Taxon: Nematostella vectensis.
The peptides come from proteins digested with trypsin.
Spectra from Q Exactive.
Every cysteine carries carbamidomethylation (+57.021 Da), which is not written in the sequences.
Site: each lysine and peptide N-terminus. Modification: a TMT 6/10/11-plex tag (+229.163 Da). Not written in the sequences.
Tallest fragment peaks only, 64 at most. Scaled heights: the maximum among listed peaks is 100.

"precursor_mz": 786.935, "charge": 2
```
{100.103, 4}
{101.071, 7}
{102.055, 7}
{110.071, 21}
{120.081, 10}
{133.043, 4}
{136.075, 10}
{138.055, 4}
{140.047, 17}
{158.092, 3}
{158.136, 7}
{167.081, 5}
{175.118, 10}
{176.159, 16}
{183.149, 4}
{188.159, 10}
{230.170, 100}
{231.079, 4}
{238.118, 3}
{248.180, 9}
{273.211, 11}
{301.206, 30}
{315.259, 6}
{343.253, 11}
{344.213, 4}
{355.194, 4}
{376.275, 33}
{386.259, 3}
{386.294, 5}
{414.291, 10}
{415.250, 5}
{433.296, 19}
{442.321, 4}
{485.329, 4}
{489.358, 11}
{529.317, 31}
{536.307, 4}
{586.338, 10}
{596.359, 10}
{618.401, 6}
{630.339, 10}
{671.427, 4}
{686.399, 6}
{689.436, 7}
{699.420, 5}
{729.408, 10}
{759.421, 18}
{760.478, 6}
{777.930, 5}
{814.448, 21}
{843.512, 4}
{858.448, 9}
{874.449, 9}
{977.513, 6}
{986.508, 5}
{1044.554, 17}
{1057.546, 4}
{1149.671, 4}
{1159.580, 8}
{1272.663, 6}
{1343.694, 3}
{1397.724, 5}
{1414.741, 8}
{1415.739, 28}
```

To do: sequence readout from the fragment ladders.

Neutral precursor mass: 1571.855 Da, from m/z 786.935 at charge 2+.

With water plus a proton (19.018) as the starting point, the y ladder from the C-terminus reads:
y1 376.275: +357.257 = K(+229.16)
y2 433.296: +57.021 = G
y3 596.359: +163.063 = Y
y4 759.421: +163.062 = Y
y5 874.449: +115.028 = D
y7 1044.554: +170.105 = a gap consistent with A + V, or G + L/I
y8 1159.580: +115.026 = D
y9 1272.663: +113.083 = L/I
Remainder from the last y ion to MH+: 300.20 = A with the terminal +229.16

b series from the N-terminal end, starting value H+ (1.007):
b1 301.206: +300.199 = A with the terminal +229.16
b2 414.291: +113.085 = L/I
b3 529.317: +115.026 = D
b4 586.338: +57.021 = G
b5 699.420: +113.082 = L/I
b6 814.448: +115.028 = D
b7 977.513: +163.065 = Y
The gap from the last b ion to the whole peptide (MH+, less water) is 577.34, which corresponds to a stretch of undetermined residues

With a calculated mass of 1571.860 Da, AIDGIDYYGK is the matched peptide. Note that the steps do not separate L from I.

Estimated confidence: very strong
Fragment annotation: y1 = 376.28, y2 = 433.30, y3 = 596.36, y4 = 759.42, y5 = 874.45, y7 = 1044.55, y8 = 1159.58, y9 = 1272.66, b1 = 301.21, b2 = 414.29, b3 = 529.32, b4 = 586.34, b5 = 699.42, b6 = 814.45, b7 = 977.51, a1 = 273.21, a2 = 386.29, a5 = 671.43, precursor-H2O^2 = 777.93, Y immonium = 136.08, whole tag = 230.17